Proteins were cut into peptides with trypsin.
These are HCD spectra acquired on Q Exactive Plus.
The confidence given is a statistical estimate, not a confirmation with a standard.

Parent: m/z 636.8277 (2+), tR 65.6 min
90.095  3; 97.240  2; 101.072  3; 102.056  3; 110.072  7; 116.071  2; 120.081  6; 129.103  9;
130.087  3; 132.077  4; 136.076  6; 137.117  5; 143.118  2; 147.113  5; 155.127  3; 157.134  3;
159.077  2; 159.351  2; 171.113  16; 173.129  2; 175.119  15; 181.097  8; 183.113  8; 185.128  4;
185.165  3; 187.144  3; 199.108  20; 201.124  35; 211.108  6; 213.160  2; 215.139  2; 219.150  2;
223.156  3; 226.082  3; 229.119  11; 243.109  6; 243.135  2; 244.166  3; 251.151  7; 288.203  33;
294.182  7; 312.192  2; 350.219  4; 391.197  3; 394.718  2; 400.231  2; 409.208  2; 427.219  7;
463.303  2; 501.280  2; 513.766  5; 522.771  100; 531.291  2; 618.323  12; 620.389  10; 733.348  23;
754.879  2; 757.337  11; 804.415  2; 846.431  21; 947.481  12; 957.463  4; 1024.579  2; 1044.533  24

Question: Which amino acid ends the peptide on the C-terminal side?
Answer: Arginine, i.e. R.

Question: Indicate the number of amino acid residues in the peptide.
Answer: 11 amino acid residues.

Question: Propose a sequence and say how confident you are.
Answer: {"EVPTIDSQDIR": "99%"}

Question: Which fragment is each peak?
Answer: 522.77 y9 2+ | 201.12 a2 | 288.20 y2 | 1044.53 y9 | 733.35 y6 | 846.43 y7 | 199.11 internal PT | 171.11 internal PT-CO | 175.12 y1 | 618.32 y5 | 947.48 y8 | 229.12 b2 | 181.10 internal PT-H2O | 427.22 b4 | 294.18 internal PTI-H2O | 211.11 b2-H2O | 513.77 y9-H2O 2+ | 101.07 imm(Q) | 102.06 a1 | 187.14 internal TI-CO | 312.19 internal PTI | 215.14 internal TI | 409.21 b4-H2O | 531.29 y4

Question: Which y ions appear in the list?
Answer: y1, y2, y4, y5, y6, y7, y8 and y9.

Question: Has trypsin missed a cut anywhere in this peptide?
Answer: Missed cleavages: none.

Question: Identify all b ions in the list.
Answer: b2 and b4.

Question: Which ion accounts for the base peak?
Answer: m/z 522.771 is y9 2+: the last 9 residues (PTIDSQDIR), charge 2+.